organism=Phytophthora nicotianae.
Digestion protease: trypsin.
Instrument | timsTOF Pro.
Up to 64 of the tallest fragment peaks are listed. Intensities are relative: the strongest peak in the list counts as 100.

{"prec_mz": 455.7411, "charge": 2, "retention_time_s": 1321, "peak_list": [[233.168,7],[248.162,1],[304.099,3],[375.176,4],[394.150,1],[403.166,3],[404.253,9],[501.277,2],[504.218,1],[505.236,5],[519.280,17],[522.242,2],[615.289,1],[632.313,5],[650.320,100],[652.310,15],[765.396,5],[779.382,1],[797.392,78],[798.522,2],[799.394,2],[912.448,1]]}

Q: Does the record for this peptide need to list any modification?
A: The answer is no.

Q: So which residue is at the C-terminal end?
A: K = lysine.

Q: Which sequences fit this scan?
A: LFMDGVTK (99%)

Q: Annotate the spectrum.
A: 233.168 [a2]; 248.162 [y2]; 304.099 [int. MDG]; 403.166 [int. MDGV]; 404.253 [y4]; 519.280 [y5]; 632.313 [y6-H2O]; 650.320 [y6]; 779.382 [y7-H2O]; 797.392 [y7]

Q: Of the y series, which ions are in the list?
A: y2, y4, y5, y6 and y7.

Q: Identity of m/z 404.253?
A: mz=404.253; ion=y4; description=the last 4 residues (GVTK), charge 1+